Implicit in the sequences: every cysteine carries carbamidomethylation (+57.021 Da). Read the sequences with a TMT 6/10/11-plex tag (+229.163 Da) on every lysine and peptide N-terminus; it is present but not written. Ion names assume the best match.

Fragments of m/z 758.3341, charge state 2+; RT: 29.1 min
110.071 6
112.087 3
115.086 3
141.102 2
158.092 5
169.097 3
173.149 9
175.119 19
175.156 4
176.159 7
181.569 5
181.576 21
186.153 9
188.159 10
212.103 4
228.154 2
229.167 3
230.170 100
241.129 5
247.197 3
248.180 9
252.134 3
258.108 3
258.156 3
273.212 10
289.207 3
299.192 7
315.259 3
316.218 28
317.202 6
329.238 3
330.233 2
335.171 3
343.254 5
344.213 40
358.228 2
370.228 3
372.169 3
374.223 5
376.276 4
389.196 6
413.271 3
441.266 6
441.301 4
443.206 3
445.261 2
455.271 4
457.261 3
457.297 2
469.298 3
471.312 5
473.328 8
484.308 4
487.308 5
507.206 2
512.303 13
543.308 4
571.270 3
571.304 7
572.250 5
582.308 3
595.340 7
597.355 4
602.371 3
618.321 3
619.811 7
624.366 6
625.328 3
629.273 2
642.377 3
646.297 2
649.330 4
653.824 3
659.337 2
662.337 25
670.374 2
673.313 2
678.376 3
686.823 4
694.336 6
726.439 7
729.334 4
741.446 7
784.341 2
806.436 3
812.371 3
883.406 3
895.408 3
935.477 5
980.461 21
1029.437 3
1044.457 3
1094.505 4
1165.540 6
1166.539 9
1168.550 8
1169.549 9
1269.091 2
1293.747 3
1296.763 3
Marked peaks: 230.170 = tag ion, 344.213 = b1, 316.218 = a1, 175.119 = y1, 389.196 = y3-CH4SO, 441.266 = b2, 158.092 = y1-NH3, 413.271 = a2, 112.087 = imm. R-NH3, 646.297 = y5-CH4SO, 659.337 = b4
Sequence: NPSMM(ox)QEM(ox)MR
Reliability: low, 40%
Alternatives: NPSMM(ox)QEMM(ox)R (very low, 30%); NPSMMQEM(ox)M(ox)R (very low, 5%); NPSM(ox)M(ox)QEMMR (very low, 5%); anything else (very low, 20%)
Protein match: Ubiquilin-3 (Ubqln3, Q8C5U9) | Position in protein: 226-235 | Taxon: Mus musculus

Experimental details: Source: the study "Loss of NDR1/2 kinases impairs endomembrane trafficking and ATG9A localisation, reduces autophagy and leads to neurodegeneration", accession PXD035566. The sample was taken from Mus musculus. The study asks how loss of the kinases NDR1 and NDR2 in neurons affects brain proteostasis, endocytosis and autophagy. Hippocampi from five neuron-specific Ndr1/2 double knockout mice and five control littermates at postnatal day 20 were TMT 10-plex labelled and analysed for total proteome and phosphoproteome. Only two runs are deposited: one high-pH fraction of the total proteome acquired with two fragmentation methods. Experimental condition: strain: C57BL/6J background; material: hippocampus; time: postnatal day 20; extract: total proteome (phospho-enrichment flow-through), high-pH reversed-phase fraction; tmt mix: 5 control and 5 Ndr1/2 double knockout hippocampi; fraction: high-pH fraction 4. Digestion protease: trypsin. Run on Orbitrap Eclipse, fragmented with HCD.